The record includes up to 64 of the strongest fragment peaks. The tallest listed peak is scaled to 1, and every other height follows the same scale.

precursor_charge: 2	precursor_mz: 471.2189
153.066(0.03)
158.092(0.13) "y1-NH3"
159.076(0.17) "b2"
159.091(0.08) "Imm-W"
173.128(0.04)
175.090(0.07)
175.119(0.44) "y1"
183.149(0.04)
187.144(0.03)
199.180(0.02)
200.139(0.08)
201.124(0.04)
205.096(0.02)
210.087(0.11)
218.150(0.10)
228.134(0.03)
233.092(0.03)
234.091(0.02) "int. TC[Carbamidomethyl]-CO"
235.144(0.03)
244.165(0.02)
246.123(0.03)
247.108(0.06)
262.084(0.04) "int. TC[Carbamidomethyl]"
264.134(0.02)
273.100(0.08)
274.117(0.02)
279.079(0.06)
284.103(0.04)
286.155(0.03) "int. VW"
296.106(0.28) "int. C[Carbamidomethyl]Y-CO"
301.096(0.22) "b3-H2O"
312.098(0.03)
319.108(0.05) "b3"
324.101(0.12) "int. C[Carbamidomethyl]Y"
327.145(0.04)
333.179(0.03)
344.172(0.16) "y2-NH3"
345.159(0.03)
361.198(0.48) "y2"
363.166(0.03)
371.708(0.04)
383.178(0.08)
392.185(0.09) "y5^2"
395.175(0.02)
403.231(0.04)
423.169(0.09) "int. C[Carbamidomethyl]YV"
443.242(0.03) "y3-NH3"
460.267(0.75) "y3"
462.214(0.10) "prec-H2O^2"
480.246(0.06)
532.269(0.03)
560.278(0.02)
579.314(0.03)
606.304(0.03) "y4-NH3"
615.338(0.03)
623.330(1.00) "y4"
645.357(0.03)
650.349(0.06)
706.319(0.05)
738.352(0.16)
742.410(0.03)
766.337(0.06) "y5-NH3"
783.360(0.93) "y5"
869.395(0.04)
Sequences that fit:
1. GTC[Carbamidomethyl]YVWR (firm, 99%)
Formula: C42H60N12O11S | Theoretical neutral mass: 940.4225 Da | Mass error: +0.8 ppm | Bond coverage: 5 of 6 | Order not fixed by the main ion series: G1-T2

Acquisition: Organism(s): Nicotiana benthamiana. Recorded for this sample: material: leaf; treatment: biotin labelling; time: 2 h; extract: streptavidin enrichment of biotinylated proteins. Digest: trypsin. Spectra from Q Exactive, fragmentation method HCD.